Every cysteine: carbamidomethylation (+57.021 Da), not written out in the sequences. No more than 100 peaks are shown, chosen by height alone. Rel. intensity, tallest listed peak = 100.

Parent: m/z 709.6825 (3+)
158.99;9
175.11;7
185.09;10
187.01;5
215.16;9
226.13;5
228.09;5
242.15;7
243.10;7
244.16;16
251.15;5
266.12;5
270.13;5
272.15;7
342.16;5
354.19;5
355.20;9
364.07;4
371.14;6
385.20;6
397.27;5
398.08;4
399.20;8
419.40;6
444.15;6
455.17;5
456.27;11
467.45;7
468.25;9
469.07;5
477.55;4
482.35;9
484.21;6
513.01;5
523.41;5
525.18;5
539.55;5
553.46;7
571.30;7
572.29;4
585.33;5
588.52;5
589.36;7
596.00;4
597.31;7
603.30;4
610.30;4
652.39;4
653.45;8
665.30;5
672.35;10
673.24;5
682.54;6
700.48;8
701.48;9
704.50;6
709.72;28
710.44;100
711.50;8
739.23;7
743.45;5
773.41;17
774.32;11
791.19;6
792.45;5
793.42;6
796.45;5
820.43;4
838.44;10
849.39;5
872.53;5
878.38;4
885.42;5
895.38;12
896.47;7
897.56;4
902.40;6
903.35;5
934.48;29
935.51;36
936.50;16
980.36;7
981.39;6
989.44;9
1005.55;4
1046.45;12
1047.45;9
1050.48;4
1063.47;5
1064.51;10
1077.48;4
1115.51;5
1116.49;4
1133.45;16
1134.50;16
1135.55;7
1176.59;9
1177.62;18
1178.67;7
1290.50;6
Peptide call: GTHTGVWVGVSGSETSEALSR(+10) (confidence 0.98)
Error: -0.5 ppm | Bonds covered: 14 of 20 | Taxon: Homo sapiens | Order not shown by the fragments: G1-W7
Ion assignments: {"185.09": "y1", "272.15": "y2", "385.20": "y3", "456.27": "y4", "585.33": "y5", "672.35": "y6", "673.24": "y6 13C", "739.23": "b7", "773.41": "y7", "774.32": "y7 13C", "820.43": "b8-H2O", "838.44": "b8", "885.42": "y8-NH3", "895.38": "b9", "896.47": "b9 13C", "902.40": "y8", "989.44": "y9", "1046.45": "y10", "1047.45": "y10 13C", "1063.47": "b11-H2O", "1133.45": "y11"}

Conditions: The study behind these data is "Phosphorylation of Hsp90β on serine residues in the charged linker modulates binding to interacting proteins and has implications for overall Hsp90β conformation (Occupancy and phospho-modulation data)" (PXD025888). The sample was prepared from Homo sapiens. Instrument for these spectra: Orbitrap Fusion. Fragment m/z values are accurate only to about 0.5.